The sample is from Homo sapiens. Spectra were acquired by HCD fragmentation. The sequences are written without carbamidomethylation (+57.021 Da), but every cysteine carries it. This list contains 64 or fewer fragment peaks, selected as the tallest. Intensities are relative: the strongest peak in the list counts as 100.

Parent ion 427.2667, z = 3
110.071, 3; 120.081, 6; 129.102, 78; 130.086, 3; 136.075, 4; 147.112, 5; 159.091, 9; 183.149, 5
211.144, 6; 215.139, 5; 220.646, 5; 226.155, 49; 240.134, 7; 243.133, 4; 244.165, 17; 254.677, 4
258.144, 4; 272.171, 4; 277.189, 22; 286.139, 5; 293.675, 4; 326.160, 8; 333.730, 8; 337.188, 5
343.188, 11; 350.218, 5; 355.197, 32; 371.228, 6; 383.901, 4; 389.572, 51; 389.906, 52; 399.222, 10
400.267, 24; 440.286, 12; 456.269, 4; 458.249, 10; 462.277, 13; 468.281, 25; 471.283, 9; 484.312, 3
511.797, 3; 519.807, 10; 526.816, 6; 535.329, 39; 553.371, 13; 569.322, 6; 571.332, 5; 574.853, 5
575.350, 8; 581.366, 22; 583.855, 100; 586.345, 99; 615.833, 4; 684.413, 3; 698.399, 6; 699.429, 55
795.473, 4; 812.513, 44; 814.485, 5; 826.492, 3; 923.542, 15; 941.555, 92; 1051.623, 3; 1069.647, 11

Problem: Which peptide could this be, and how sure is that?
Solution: IPKEILWRPK
Posterior probability: 99%
Lower-ranked matches: n/a

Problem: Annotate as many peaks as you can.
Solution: 583.855 (y9(2+)), 586.345 (y4), 941.555 (y7), 129.102 (y1-H2O), 699.429 (y5), 389.906 (y9(3+) isotope), 389.572 (y9(3+)), 226.155 (y2-H2O), 812.513 (y6), 535.329 (y8(2+)), 355.197 (internal PKE), 468.281 (b4), 400.267 (y3), 581.366 (b5), 244.165 (y2), 923.542 (y7-H2O), 553.371 (a5), 462.277 (y7-H2O(2+)), 440.286 (a4), 1069.647 (y8), 343.188 (internal WR), 471.283 (y7(2+)), 159.091 (imm W), 240.134 (internal KE-H2O), 526.816 (y8-NH3(2+)), 371.228 (internal KEI), 569.322 (y4-NH3), 211.144 (b2), 350.218 (y5(2+)), 183.149 (a2), 337.188 (internal PKE-H2O), 215.139 (internal EI-CO), 574.853 (y9-H2O(2+)), 147.112 (y1), 258.144 (internal KE), 293.675 (y4(2+)), 456.269 (internal LWR), 243.133 (internal EI), 484.312 (internal KEIL), 130.086 (y1-NH3)